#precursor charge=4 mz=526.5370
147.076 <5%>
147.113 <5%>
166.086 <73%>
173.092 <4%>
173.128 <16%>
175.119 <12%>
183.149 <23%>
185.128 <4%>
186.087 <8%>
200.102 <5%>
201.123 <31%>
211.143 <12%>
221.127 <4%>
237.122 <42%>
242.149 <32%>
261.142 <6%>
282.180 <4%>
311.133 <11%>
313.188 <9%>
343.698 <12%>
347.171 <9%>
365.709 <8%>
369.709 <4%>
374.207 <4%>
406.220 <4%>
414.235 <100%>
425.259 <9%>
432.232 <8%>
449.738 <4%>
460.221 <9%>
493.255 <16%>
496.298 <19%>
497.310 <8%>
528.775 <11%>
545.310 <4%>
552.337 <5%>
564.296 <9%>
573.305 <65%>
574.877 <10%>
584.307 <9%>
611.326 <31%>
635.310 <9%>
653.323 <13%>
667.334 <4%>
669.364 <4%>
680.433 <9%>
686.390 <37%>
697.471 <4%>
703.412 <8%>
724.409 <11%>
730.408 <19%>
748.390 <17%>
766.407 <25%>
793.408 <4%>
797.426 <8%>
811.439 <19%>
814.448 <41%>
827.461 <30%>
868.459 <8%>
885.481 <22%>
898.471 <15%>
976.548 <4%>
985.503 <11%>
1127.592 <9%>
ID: VDISHTLPIAASSSLDAHIR [99%]
Mods: none; Calculated mass: 2102.1120 Da; Mass error: +3.3 ppm; Bond coverage: 13 of 19; Protein match: Superkiller complex protein 8 (SKIC8, Q9GZS3); Organism: Homo sapiens; Stretches of unproven order: V1-T6, H18-I19
Fragment annotation: y1 (175.119) | internal-PIA (282.180) | y7++ (406.220) | y3 (425.259) | b8++ (432.232) | y8++ (449.738) | y9++ (493.255) | y4 (496.298) | y10++ (528.775) | y11++ (564.296) | y5 (611.326) | b6-H2O (635.310) | b6 (653.323) | y13++ (669.364) | y6 (724.409) | b7-H2O (748.390) | b7 (766.407) | y7 (811.439) | y8 (898.471) | b9 (976.548) | y9 (985.503) | y11 (1127.592)

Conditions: The specimen is from Homo sapiens. Recorded for this sample: strain: K562; treatment: none (nuclear proteome); extract: nuclear extract, FASP digest; method: label-free, SAX fractionation; fraction: SAX pH 8. Fragmentation method: HCD.